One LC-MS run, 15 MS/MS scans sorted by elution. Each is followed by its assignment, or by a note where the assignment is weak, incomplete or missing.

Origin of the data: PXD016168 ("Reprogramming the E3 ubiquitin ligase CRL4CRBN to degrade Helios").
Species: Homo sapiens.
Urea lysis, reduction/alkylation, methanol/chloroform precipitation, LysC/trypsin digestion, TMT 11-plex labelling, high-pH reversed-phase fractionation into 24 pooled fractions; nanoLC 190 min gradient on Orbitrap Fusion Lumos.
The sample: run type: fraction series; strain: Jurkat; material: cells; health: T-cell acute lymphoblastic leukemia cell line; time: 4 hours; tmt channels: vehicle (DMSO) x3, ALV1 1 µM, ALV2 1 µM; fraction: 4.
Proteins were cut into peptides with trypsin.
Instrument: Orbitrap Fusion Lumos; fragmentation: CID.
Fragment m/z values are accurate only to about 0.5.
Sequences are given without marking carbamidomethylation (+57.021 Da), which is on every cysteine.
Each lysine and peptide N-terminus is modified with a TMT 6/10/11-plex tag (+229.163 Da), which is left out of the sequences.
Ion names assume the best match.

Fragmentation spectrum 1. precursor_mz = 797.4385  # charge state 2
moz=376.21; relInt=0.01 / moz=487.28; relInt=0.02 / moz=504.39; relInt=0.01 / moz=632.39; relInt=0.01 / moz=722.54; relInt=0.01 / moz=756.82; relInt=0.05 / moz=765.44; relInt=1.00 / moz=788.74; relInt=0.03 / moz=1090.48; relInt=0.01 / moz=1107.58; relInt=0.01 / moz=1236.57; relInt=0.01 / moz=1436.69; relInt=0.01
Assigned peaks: 376.21 y1, 504.39 y2, 632.39 y3, 1090.48 b7, 1107.58 y7
What it could be: {"QEM[Oxidation]NTLQQK": 0.90}

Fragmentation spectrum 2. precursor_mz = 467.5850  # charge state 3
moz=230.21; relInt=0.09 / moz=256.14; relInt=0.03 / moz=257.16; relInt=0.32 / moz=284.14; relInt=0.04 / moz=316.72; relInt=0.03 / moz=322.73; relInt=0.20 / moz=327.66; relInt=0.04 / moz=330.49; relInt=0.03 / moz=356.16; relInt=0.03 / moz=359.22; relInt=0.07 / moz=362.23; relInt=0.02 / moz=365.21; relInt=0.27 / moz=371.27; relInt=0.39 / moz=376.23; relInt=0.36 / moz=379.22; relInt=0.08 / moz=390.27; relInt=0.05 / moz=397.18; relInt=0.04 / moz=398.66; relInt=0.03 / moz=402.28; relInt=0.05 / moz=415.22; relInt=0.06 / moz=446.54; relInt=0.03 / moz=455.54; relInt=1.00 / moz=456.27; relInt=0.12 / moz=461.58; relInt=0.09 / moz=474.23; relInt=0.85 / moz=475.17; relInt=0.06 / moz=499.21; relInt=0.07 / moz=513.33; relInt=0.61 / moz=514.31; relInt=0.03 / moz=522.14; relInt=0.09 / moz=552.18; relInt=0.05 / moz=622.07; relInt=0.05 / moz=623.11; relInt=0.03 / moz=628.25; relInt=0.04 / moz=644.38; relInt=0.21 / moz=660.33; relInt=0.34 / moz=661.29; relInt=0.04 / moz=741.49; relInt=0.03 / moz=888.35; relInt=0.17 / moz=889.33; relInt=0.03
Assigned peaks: 257.16 y2++, 322.73 y3++, 371.27 y4++, 376.23 y1, 379.22 b4++, 456.27 b2-H2O, 461.58 parent-H2O+++, 474.23 b2, 475.17 b2 iso1, 513.33 y2, 514.31 y2 iso1, 522.14 y6++, 644.38 y3, 660.33 b3, 661.29 b3 iso1, 741.49 y4, 888.35 b5, 889.33 b5 iso1
What it could be: {"EDWPMHK": 0.99}

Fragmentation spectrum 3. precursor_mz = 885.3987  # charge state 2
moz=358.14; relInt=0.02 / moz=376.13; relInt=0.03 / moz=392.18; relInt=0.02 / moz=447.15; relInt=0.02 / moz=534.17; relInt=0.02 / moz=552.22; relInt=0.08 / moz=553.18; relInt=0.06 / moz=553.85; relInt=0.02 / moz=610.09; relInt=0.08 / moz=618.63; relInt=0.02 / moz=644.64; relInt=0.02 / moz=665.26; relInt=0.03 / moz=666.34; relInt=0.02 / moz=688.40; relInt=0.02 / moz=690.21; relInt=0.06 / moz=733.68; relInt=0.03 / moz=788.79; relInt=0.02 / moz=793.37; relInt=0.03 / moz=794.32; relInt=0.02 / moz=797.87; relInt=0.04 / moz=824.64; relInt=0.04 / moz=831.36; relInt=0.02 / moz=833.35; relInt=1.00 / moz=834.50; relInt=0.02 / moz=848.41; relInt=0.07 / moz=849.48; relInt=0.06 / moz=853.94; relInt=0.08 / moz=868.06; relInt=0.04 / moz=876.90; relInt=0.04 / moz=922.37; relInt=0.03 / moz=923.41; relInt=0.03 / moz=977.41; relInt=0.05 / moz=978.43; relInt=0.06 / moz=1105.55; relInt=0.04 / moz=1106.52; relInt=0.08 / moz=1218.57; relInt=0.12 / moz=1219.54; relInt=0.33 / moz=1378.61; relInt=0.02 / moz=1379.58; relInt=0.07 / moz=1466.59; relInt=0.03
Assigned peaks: 392.18 y4, 534.17 y5-H2O, 552.22 y5, 665.26 y6, 793.37 y7, 831.36 b5-NH3, 848.41 b5, 922.37 y8, 977.41 b6, 1105.55 b7, 1218.57 b8, 1378.61 b9
What it could be: {"EM[Oxidation]NDIEQICSQAS": 0.90}

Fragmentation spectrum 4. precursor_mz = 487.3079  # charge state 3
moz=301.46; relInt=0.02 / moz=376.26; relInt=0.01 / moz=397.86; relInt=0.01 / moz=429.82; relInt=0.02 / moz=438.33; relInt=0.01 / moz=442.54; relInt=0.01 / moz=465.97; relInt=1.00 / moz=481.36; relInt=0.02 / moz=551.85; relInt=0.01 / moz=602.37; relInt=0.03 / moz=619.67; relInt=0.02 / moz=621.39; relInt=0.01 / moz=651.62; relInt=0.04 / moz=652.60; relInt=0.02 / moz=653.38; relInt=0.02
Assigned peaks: 602.37 y3
What it could be: {"VLM[Oxidation]LRPEK": 0.90}

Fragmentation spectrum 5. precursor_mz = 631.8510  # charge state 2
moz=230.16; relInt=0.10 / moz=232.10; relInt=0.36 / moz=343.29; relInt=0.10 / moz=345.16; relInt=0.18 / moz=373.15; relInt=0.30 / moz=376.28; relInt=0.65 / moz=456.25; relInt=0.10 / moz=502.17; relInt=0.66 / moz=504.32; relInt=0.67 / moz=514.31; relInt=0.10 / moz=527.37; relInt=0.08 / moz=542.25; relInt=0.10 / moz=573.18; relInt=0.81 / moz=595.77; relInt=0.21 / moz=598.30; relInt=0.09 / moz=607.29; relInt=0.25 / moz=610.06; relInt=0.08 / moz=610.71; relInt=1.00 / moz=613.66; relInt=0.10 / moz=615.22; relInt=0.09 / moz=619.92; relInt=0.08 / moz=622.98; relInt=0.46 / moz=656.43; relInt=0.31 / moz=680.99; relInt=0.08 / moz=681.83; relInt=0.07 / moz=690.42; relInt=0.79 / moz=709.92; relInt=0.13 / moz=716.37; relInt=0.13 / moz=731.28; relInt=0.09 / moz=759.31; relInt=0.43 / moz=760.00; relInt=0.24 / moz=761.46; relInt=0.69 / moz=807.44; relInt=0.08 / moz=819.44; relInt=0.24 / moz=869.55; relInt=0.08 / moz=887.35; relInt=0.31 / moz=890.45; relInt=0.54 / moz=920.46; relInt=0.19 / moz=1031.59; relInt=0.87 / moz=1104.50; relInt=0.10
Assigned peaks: 232.10 y2, 343.29 b1, 456.25 b2, 527.37 b3, 607.29 y5, 622.98 parent-H2O++, 656.43 b4, 807.44 y7, 819.44 b5, 920.46 y8, 1031.59 b7
What it could be: {"ILAEYPDGR": 0.99}

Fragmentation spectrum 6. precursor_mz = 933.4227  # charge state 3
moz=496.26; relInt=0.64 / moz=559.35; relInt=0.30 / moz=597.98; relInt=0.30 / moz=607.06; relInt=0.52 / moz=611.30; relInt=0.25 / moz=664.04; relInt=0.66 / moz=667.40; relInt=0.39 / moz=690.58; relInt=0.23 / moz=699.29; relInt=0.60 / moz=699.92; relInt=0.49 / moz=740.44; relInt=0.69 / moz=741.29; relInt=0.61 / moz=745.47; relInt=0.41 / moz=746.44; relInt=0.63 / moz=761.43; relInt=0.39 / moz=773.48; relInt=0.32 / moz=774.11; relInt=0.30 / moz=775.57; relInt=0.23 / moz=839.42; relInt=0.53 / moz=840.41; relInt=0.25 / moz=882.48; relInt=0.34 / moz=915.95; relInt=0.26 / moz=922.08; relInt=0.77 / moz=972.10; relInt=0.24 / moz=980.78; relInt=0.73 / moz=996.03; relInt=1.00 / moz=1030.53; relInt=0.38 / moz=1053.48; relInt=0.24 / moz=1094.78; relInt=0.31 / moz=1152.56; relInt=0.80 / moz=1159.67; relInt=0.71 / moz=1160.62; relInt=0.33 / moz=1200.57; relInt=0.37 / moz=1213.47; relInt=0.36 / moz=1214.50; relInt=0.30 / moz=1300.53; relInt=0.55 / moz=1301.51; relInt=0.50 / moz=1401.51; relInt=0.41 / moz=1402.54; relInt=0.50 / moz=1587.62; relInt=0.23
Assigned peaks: 496.26 y4, 559.35 b3, 611.30 y5, 664.04 b9++, 690.58 b10-H2O++, 699.29 b10++, 740.44 y6, 745.47 b4, 839.42 y7, 840.41 y7 iso1, 882.48 b5, 922.08 b14-H2O++, 980.78 b15++, 1053.48 y9, 1094.78 b17++, 1213.47 y10, 1214.50 y10 iso1, 1300.53 y11, 1301.51 y11 iso1, 1401.51 y12
What it could be: {"ETVWHTNDNATSCDVVEDTGYR": 0.99}

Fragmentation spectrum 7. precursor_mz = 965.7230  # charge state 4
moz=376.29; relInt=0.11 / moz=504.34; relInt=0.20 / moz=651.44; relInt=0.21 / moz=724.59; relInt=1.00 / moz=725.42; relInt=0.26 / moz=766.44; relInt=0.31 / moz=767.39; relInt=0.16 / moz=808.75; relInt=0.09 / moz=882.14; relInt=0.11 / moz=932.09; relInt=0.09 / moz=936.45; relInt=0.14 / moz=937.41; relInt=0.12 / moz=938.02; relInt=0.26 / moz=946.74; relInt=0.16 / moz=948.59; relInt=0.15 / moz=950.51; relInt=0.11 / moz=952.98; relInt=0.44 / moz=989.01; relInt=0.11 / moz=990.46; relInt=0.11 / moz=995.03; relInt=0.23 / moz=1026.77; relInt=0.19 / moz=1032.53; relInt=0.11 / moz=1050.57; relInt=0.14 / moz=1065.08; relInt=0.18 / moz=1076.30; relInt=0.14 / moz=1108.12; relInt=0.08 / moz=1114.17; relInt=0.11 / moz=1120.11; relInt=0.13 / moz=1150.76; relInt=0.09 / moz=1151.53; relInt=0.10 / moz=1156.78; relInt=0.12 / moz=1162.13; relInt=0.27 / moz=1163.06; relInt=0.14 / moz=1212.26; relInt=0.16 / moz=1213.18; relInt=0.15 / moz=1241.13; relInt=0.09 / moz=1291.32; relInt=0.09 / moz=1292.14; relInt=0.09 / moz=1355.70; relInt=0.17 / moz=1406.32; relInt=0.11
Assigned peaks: 376.29 y1, 504.34 y2, 651.44 y3, 724.59 b9++, 766.44 y4, 767.39 y4 iso1, 882.14 b12++, 936.45 y6, 946.74 b13++, 952.98 y23+++, 990.46 b14++, 1032.53 y7-H2O, 1050.57 y7, 1076.30 b16++, 1151.53 y8, 1212.26 b19++, 1291.32 b21++
What it could be: {"MNNPSETSKPSMESGDGNTGTQTNGLDFQK": 0.99}

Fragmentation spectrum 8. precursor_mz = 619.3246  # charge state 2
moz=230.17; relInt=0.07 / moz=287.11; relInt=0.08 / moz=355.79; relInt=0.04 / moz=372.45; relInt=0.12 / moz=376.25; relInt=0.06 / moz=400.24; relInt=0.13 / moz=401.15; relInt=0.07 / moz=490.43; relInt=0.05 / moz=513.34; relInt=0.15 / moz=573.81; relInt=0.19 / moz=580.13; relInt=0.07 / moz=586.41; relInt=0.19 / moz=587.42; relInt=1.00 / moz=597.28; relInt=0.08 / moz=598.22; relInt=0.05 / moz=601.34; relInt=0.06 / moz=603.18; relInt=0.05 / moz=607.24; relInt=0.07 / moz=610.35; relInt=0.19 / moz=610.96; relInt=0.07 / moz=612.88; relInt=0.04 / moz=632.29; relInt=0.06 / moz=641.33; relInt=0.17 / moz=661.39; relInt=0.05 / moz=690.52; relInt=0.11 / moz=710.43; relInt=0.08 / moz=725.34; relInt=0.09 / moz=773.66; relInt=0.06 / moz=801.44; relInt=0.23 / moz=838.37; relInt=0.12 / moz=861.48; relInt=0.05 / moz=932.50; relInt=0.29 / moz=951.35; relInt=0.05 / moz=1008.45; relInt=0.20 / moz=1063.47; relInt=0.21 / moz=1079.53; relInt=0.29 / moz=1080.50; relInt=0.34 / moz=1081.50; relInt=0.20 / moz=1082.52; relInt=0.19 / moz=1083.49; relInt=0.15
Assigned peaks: 287.11 b1, 400.24 b2, 513.34 b3, 580.13 y4-NH3, 597.28 y4, 610.35 parent-H2O++, 641.33 b4, 725.34 y5, 801.44 b5, 838.37 y6, 932.50 b6, 951.35 y7, 1063.47 b7
What it could be: {"GLLQCMMR": 0.99}

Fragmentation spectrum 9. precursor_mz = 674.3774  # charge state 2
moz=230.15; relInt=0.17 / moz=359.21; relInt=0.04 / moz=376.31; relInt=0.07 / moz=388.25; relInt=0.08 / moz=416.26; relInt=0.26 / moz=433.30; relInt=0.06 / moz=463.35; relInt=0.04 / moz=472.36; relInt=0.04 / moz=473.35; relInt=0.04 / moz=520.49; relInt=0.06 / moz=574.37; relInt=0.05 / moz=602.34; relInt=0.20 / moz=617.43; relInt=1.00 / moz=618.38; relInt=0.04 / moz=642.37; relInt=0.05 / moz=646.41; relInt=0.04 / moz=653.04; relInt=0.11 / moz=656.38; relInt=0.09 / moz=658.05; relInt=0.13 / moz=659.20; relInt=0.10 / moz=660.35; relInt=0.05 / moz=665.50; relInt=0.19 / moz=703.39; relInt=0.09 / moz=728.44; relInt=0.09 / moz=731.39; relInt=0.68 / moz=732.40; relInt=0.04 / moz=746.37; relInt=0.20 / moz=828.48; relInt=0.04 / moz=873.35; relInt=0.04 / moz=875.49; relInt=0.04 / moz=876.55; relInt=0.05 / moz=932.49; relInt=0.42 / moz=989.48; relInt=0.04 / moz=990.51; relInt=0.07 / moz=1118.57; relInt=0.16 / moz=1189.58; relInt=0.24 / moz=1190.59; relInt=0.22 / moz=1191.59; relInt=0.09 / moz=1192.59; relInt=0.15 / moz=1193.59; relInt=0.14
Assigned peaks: 359.21 y1-NH3, 376.31 y1, 388.25 a1, 416.26 b1, 433.30 y2, 520.49 y3, 574.37 a2, 602.34 b2, 617.43 y4, 618.38 y4 iso1, 665.50 parent-H2O++, 703.39 a3, 728.44 y5-H2O, 731.39 b3, 732.40 b3 iso1, 746.37 y5, 828.48 b4, 932.49 y6
What it could be: {"WWEPSGK": 0.99}

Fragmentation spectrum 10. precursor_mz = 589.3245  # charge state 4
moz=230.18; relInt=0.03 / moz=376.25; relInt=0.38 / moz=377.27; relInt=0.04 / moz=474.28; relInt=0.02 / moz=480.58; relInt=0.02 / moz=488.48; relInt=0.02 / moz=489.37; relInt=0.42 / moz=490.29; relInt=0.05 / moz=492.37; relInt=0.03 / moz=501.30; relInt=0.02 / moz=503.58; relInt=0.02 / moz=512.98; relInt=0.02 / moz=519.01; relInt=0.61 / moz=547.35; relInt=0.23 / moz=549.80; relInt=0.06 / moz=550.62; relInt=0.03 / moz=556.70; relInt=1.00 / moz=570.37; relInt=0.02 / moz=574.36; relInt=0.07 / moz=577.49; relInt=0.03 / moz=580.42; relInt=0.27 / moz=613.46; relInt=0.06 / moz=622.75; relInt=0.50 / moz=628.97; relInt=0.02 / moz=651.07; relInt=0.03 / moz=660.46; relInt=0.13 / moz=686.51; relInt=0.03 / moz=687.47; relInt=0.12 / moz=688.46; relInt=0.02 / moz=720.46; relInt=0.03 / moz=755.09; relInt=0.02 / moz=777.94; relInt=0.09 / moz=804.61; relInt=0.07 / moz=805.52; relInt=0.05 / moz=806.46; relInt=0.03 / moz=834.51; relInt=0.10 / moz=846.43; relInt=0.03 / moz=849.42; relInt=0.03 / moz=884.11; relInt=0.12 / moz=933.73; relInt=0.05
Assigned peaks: 376.25 y1, 377.27 y1 iso1, 474.28 b2, 489.37 y2, 490.29 y2 iso1, 492.37 b7++, 519.01 b12+++, 549.80 b8++, 556.70 b13+++, 570.37 y3-H2O, 622.75 b15+++, 628.97 y9++, 686.51 y10++, 687.47 y4, 688.46 y4 iso1, 720.46 b11++, 755.09 y11++, 777.94 b12++, 834.51 b13++, 846.43 b6, 884.11 b14++, 933.73 b15++
What it could be: {"EDGTTLHDGFHDLVVLK": 0.99}

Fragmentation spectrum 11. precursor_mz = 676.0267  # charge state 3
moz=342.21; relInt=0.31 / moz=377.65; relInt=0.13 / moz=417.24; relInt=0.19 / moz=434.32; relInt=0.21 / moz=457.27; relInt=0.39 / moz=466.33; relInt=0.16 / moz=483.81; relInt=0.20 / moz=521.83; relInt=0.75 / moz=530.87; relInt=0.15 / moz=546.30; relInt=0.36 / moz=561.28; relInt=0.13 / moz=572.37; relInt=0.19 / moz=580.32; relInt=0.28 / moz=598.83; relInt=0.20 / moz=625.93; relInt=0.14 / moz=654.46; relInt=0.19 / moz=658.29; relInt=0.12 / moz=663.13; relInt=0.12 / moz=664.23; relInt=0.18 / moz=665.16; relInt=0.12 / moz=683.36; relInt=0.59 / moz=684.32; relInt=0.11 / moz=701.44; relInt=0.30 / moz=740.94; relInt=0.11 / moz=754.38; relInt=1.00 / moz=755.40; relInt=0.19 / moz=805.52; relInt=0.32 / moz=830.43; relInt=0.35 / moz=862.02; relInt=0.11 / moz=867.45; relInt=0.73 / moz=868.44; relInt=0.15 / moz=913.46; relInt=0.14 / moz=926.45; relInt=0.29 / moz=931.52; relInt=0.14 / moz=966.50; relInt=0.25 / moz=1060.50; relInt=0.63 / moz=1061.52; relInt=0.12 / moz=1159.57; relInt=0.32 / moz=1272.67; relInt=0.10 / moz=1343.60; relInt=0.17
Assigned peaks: 342.21 y5++, 377.65 y6++, 417.24 y3, 434.32 y7++, 466.33 b6++, 483.81 y8++, 521.83 b7-H2O++, 530.87 b7++, 546.30 y4, 572.37 b3, 580.32 b8++, 598.83 y10++, 654.46 y11-H2O++, 683.36 y5, 701.44 b4, 740.94 b11++, 754.38 y6, 755.40 y6 iso1, 805.52 b12++, 830.43 b5, 862.02 b13++, 867.45 y7, 868.44 y7 iso1, 913.46 b6-H2O, 926.45 b14++, 931.52 b6, 966.50 y8, 1060.50 b7, 1061.52 b7 iso1, 1159.57 b8, 1272.67 b9, 1343.60 b10
What it could be: {"QLTEETEVLAHEIER": 0.99}

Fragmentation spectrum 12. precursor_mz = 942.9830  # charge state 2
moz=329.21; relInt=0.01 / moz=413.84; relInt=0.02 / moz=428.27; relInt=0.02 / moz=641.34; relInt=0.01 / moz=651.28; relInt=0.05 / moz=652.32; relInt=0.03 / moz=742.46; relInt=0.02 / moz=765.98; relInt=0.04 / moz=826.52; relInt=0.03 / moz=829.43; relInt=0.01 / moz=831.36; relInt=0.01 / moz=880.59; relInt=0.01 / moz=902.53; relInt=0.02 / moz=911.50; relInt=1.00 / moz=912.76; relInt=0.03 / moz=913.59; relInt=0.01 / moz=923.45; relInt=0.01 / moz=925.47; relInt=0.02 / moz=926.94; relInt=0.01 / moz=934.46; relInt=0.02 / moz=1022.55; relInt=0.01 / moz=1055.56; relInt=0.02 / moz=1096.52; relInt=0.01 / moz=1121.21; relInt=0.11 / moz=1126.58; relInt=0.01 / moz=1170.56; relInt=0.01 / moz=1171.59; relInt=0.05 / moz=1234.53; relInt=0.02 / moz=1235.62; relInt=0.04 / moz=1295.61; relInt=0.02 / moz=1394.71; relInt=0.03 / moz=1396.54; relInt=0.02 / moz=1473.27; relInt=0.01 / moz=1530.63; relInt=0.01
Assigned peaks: 651.28 y5, 1234.53 b9
What it could be: {"M[Oxidation]DVAQSELDIYLSR": 0.60}

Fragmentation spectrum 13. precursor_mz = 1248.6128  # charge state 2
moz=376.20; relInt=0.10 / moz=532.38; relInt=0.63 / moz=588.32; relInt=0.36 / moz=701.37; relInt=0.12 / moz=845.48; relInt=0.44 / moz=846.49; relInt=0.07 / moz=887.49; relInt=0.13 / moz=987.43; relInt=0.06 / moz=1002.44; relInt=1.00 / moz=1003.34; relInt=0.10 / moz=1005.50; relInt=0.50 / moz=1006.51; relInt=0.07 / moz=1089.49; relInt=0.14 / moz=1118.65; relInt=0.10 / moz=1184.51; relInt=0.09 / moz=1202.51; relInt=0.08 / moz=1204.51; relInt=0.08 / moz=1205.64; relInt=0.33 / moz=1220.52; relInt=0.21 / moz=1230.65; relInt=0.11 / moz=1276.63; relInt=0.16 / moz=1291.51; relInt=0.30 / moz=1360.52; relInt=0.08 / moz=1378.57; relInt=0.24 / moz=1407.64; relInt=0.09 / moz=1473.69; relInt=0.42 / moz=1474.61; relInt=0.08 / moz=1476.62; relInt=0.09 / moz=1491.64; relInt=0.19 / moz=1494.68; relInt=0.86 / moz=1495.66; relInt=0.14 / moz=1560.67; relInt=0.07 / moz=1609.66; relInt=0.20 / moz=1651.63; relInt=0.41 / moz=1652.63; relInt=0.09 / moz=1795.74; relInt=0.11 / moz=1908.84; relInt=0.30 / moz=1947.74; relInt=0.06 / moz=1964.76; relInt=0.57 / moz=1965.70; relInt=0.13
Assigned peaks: 376.20 y1, 532.38 y3, 588.32 b3, 701.37 b4, 845.48 y6, 846.49 y6 iso1, 887.49 b5, 987.43 y7-H2O, 1002.44 b6, 1003.34 b6 iso1, 1005.50 y7, 1006.51 y7 iso1, 1089.49 b7, 1118.65 y8, 1202.51 b8-H2O, 1205.64 y9, 1220.52 b8, 1276.63 y10, 1291.51 b9, 1360.52 b10-H2O, 1378.57 b10, 1407.64 y11, 1473.69 b11-H2O, 1476.62 y12-H2O, 1491.64 b11, 1494.68 y12, 1495.66 y12 iso1, 1609.66 y13, 1651.63 b12, 1652.63 b12 iso1, 1795.74 y14, 1908.84 y15, 1947.74 b15-NH3, 1964.76 b15, 1965.70 b15 iso1
What it could be: {"NEDLWDSMASICPTDGVK": 0.99}

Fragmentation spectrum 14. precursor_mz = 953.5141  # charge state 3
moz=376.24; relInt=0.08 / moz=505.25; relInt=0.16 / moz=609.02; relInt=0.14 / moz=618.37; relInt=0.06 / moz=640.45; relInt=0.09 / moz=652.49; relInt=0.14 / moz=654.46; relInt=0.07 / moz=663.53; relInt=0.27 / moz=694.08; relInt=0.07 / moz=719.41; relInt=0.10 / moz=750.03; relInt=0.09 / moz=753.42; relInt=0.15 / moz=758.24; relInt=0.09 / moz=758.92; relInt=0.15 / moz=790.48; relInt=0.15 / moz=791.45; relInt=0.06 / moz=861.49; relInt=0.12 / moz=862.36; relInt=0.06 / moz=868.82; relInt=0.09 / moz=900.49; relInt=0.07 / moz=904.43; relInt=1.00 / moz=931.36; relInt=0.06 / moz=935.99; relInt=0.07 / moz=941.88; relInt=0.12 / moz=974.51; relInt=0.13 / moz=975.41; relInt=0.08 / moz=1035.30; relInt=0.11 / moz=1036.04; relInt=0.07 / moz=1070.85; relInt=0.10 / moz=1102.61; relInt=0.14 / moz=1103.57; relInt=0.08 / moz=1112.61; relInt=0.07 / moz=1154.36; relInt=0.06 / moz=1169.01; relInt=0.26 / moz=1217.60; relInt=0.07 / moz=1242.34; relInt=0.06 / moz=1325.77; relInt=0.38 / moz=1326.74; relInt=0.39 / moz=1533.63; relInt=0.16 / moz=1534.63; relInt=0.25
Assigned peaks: 376.24 y1, 505.25 y2, 609.02 b8++, 618.37 y3, 652.49 b9++, 654.46 y10-H2O++, 663.53 y10++, 694.08 b10-H2O++, 719.41 y4, 790.48 y5, 791.45 y5 iso1, 861.49 b5, 862.36 b5 iso1, 974.51 b6, 975.41 b6 iso1, 1035.30 b16++, 1070.85 b17++, 1102.61 b7, 1103.57 b7 iso1, 1242.34 b20++, 1325.77 y10, 1326.74 y10 iso1, 1533.63 b11
What it could be: {"DQM[Oxidation]LQIQNSTEPDPLLATLEK": 0.90}

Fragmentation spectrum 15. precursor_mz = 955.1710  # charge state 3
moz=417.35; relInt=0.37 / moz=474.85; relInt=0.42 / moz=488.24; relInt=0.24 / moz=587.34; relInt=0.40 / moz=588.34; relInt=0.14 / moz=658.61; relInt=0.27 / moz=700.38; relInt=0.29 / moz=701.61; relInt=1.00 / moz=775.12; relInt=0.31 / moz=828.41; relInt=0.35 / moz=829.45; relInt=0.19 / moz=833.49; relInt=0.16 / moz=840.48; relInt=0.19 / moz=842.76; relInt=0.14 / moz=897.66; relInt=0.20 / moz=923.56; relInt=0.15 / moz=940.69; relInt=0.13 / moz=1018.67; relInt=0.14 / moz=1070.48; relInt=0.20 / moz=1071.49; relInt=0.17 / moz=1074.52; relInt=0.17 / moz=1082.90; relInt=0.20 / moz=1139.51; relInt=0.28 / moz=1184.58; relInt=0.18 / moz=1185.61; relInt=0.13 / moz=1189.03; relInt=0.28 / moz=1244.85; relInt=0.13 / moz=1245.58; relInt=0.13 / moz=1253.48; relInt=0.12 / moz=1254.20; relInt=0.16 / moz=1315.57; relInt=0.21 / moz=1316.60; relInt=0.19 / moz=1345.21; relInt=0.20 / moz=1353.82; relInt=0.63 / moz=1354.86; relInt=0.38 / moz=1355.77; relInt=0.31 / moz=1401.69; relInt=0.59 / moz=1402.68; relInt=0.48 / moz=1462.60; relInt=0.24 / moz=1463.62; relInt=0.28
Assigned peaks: 417.35 y5++, 474.85 y6++, 488.24 b2, 587.34 b3, 588.34 b3 iso1, 700.38 b4, 701.61 y10++, 775.12 y11++, 828.41 b5, 829.45 b5 iso1, 833.49 y5, 840.48 y12++, 897.66 y13++, 1018.67 y15++, 1070.48 b7, 1082.90 y16++, 1139.51 y17++, 1184.58 b8, 1185.61 b8 iso1, 1189.03 y18++, 1244.85 b19++, 1253.48 y19++, 1315.57 b9, 1316.60 b9 iso1, 1401.69 y10, 1402.68 y10 iso1, 1462.60 b10
What it could be: {"EEVLQELNMFPQLDDEATRK": 0.99}